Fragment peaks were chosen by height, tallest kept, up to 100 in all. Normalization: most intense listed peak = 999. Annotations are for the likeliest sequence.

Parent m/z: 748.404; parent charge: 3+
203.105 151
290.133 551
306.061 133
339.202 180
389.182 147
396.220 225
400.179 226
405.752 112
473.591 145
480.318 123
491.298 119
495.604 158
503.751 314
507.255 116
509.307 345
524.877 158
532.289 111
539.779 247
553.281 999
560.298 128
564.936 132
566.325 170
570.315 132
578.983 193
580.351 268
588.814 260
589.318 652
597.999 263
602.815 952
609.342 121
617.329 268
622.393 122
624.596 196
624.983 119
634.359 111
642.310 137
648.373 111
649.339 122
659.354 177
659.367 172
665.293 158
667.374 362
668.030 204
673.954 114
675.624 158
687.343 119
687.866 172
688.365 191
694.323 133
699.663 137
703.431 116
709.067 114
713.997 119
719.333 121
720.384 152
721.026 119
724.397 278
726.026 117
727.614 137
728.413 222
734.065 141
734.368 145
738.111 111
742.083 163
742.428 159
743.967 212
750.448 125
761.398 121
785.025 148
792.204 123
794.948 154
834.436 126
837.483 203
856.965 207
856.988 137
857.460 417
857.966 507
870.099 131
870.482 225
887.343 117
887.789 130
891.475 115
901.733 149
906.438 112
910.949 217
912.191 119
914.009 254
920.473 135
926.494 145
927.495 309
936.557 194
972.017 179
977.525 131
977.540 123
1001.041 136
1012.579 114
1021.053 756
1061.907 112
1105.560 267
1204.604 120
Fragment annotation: y2 (203.105), y3 (290.133), y9 (926.494), b9²⁺ (503.751), b10 (1105.560), b10²⁺ (553.281), b11 (1204.604), b11²⁺ (602.815), b12²⁺ (659.354), b13²⁺ (687.866), b16²⁺ (856.965), b18²⁺ (977.540), b19²⁺ (1021.053), y4-H2O (400.179), y6-NH3 (642.310), b4-H2O (389.182), int. PIQ (339.202), int. PIQLQS (667.374), b13²⁺ isotope (688.365), b16²⁺ isotope (857.460), b16²⁺ 2nd isotope (857.966)
Suggested sequence: VGSYQEKVDVVLGPIQLQSPS, fairly high, 90%
Mods: none
Monoisotopic mass: 2242.1845 Da
Backbone bonds with an ion: 8 of 20
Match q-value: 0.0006
From protein: Scavenger receptor cysteine-rich domain-containing protein DMBT1 (Dmbt1, Q60997)
Measured neutral mass: 2242.190 Da
Residues the ladder does not order: V1-D9, P14-Q16, L17-Q18, P20-S21

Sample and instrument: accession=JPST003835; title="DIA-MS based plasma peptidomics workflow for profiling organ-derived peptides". Species sampled: Mus musculus. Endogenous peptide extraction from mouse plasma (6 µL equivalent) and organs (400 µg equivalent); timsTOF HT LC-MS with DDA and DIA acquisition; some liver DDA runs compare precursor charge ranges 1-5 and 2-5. Experimental condition: material: pancreas; extract: endogenous peptide extract. The peptides were analyzed without enzymatic digestion. MS used: timsTOF HT.